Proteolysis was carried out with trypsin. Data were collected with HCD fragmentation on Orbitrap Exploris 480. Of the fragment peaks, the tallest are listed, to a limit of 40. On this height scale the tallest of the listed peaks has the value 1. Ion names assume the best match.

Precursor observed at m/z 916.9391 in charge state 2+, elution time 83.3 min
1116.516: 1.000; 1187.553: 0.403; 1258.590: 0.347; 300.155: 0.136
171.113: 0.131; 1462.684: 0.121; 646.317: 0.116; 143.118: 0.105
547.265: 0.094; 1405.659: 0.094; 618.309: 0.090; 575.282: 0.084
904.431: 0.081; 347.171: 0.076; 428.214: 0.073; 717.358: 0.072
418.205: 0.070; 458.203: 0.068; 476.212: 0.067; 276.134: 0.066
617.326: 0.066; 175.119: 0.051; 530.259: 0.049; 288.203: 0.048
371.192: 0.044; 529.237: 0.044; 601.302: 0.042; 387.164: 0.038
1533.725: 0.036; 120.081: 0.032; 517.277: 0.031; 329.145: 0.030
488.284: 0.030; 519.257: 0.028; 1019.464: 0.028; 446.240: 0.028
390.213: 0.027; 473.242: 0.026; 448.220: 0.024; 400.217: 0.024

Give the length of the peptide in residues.
18 amino acid residues.

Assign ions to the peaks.
y1 at 175.12, y2 at 288.20, y4 at 488.28, y5 at 617.33, y8 at 904.43, y9 at 1019.46, y10 at 1116.52, y11 at 1187.55, y12 at 1258.59, y13 at 1405.66, y14 at 1462.68, y15 at 1533.73, b2 at 171.11, b3 at 300.16, b4 at 371.19, b5 at 428.21, b6 at 575.28, b7 at 646.32, b8 at 717.36, y3-NH3 at 400.22, a2 at 143.12, int(AGF) at 276.13, int(AGFA) at 347.17, Imm-F at 120.08

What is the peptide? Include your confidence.
AVEAGFAAPDTADEAELR (prob. 0.99)

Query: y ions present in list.
y1, y2, y4, y5, y8, y9, y10, y11, y12, y13, y14 and y15.

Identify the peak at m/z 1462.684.
The ion y14 gives the peak at m/z 1462.684; it corresponds to the last 14 residues (GFAAPDTADEAELR), charge 1+.

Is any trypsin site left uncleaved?
It has none.

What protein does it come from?
beta-N-acetylhexosaminidase (nagZ, Q1MHM8, Rhizobium johnstonii), residues 310 to 327; number of other genes with the same peptide: 2.